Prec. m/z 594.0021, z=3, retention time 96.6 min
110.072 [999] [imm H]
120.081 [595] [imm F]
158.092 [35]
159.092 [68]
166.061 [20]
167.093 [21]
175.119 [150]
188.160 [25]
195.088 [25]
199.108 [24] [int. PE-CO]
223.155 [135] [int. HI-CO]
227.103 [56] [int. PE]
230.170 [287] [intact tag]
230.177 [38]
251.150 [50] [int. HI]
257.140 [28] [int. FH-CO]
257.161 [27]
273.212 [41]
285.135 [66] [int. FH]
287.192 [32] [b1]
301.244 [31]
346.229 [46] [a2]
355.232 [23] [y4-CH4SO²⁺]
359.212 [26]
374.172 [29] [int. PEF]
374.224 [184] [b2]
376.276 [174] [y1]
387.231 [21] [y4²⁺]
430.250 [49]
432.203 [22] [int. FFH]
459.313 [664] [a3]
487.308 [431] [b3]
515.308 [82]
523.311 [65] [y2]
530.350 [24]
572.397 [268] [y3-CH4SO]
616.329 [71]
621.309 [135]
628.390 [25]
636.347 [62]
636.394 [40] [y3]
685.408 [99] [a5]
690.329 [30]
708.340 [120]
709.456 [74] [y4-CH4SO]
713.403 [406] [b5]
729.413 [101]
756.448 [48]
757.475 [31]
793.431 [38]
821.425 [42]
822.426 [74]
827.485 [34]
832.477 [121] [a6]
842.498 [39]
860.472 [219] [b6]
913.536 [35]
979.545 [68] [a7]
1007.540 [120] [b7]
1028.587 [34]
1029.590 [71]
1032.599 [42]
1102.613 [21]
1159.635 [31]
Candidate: [TMT6plex]-GSIPEFFHIM[Oxidation]K[TMT6plex]
Confidence: high
Chemical formula: C78[13C]8H132N16[15N]2O20S
Theoretical neutral mass: 1778.9795 Da
Error: +2.8 ppm
Intensity explained: 75%
Observed mass: 1778.984 Da
Likely also present: [TMT6plex]-AEWLLAVR/2 at m/z 593.86, with y1 175.119, b2 430.250, b3 616.329, b4 729.413, y6 757.475, b5 842.498, b6 913.536

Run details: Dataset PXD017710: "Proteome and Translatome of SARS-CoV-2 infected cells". Sample from Homo sapiens. The sample: run type: fraction series; material: cells; fraction: 7. Protease: trypsin. Acquired on Q Exactive HF with HCD.